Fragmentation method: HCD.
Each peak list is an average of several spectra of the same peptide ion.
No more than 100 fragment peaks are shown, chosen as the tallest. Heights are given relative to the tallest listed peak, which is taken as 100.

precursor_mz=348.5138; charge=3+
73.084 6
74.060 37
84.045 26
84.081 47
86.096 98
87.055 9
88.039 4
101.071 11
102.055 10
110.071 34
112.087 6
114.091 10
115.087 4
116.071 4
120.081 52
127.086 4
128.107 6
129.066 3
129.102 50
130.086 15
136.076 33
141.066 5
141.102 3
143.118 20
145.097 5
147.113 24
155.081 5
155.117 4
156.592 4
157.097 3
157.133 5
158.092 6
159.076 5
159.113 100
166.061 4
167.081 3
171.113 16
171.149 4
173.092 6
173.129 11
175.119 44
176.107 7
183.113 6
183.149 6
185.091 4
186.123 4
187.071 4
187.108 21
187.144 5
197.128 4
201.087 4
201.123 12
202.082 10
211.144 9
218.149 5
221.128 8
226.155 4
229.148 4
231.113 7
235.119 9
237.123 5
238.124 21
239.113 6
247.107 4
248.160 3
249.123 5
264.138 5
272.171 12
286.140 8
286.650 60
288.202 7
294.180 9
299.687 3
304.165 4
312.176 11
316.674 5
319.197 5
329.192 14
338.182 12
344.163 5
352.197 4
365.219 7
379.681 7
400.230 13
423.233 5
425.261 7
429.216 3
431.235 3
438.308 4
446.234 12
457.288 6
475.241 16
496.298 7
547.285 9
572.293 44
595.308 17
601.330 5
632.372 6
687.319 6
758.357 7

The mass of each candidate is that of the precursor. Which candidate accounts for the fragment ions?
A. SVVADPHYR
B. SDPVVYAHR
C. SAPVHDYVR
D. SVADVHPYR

Candidate A. Matching b and y ions: 12 for A, 3 for B, 2 for C and 6 for D.

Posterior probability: 99%
Peak labels:
immonium D: 88.039
immonium H: 110.071
immonium R-17: 112.087
immonium Y: 136.076
y1-17: 158.092
a2: 159.113
y1: 175.119
b2: 187.108
y3^2: 238.124
internal VAD: 286.140
y4^2: 286.650
y2: 338.182
y5^2: 344.163
y6^2: 379.681
y7^2: 429.216
y3: 475.241
y4: 572.293
y5: 687.319
y6: 758.357